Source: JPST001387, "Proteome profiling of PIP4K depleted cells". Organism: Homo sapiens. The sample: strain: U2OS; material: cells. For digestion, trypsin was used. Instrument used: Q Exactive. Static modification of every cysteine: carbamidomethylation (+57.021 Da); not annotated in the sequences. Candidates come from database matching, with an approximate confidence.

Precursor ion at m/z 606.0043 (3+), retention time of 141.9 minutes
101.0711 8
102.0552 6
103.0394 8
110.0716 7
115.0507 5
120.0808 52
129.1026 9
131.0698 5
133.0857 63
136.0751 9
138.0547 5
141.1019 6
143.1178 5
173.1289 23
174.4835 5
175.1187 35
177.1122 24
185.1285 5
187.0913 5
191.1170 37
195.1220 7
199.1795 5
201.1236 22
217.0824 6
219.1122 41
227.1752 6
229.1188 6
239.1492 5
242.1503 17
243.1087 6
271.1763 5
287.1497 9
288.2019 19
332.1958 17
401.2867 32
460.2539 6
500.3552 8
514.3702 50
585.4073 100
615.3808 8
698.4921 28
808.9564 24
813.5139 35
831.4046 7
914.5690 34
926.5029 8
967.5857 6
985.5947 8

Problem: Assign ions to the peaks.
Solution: y1 175.1187 | y2 288.2019 | y3 401.2867 | y4 514.3702 | y5 585.4073 | y6 698.4921 | y7 813.5139 | y8 914.5690 | y9 985.5947 | b2 219.1122 | b3 332.1958 | b4 460.2539 | b8 831.4046 | y2-NH3 271.1763 | y9-H2O 967.5857 | a2 191.1170 | int GG 115.0507 | int IA 185.1285 | int LL-CO 199.1795 | int DI-CO 201.1236 | int TD 217.0824 | int LL 227.1752 | int DI 229.1188 | int LQ 242.1503 | int QGG 243.1087 | Imm-Q 101.0711 | Imm-E 102.0552 | Imm-F 120.0808

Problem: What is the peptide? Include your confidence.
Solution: AFLQGGQEATDIALLLR (0.99)

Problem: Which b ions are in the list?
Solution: b2, b3, b4 and b8.

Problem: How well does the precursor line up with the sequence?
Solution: By calculation the m/z is 606.0036, which means an error of +1.1 ppm.